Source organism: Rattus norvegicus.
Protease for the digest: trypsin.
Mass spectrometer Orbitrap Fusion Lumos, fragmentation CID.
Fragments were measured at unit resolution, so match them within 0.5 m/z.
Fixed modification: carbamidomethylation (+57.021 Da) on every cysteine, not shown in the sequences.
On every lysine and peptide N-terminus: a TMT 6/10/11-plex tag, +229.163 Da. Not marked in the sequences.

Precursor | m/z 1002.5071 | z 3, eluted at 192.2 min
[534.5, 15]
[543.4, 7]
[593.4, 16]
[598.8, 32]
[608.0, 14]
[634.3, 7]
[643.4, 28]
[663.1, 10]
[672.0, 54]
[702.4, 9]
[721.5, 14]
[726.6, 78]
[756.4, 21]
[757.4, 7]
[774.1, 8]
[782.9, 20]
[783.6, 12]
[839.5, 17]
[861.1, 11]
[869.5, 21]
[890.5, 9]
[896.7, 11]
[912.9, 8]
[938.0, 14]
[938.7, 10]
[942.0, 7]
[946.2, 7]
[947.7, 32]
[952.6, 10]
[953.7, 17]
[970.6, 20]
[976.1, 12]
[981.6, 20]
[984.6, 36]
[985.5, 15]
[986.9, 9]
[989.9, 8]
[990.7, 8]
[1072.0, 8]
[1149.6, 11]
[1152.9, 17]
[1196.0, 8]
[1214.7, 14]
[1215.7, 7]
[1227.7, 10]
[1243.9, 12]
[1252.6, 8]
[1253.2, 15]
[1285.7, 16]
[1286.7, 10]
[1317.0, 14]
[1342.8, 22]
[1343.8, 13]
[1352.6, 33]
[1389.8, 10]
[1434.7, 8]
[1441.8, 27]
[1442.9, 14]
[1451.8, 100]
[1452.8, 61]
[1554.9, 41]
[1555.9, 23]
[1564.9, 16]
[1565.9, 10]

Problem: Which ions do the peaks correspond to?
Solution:
y6	702.4
y7	839.5
y8	952.6
y12	1451.8
y12^2	726.6
y13	1564.9
y13^2	782.9
y15^2	861.1
y16^2	896.7
b3	593.4
b4	756.4
b5	869.5
b6	984.6
b7^2	543.4
b8	1214.7
b9	1285.7
b10	1342.8
b10^2	672.0
b11	1441.8
b12	1554.9
b18^2	1152.9
b20^2	1252.6
b21^2	1317.0
b22^2	1352.6
b23^3	947.7
y12-NH3	1434.7
y13-H2O^2	774.1
b20-H2O^2	1243.9
b4 isotope	757.4
b6 isotope	985.5
b8 isotope	1215.7
b9 isotope	1286.7
b10 isotope	1343.8
b11 isotope	1442.9
y12 isotope	1452.8
b12 isotope	1555.9
y13 isotope	1565.9

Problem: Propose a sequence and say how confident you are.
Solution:
* SYIYLDTEAGVLPCNQIHTVQAHF (99%)

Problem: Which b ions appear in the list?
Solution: b3, b4, b5, b6, b7, b8, b9, b10, b11, b12, b18, b20, b21, b22 and b23.